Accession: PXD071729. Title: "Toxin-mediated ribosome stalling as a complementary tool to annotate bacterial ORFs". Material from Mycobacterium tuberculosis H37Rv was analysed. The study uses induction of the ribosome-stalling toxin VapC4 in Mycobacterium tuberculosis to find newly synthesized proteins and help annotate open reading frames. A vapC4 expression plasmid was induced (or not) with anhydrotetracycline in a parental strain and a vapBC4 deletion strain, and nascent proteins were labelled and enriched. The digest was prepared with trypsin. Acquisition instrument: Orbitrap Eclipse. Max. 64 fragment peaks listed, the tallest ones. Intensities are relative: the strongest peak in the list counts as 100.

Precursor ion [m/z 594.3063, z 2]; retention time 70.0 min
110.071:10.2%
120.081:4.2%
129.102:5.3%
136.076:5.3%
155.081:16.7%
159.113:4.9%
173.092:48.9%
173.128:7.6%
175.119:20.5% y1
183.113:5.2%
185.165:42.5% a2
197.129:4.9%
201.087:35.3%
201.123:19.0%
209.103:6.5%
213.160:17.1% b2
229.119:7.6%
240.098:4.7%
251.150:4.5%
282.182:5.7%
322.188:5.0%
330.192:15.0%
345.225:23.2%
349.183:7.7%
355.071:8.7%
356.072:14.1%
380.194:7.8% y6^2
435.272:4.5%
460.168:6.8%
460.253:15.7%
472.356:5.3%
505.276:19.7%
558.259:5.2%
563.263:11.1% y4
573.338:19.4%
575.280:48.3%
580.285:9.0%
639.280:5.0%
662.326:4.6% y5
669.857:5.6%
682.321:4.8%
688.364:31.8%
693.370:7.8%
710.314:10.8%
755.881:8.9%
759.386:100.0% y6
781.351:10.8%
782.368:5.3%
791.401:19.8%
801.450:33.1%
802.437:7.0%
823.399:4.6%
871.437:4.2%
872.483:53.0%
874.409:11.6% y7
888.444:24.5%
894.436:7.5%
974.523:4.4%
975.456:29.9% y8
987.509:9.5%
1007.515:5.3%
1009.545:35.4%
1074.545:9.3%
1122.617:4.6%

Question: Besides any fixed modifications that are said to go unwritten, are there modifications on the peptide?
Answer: Negative.

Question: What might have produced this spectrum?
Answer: VLTDPVWSDR (99%)
Looks chimeric with: AEAGDTDIHALLPESSR [z=3] - b2 201.087, y3 349.183, y5 575.280, y6 688.364, y7 801.450, y8 872.483, y9 1009.545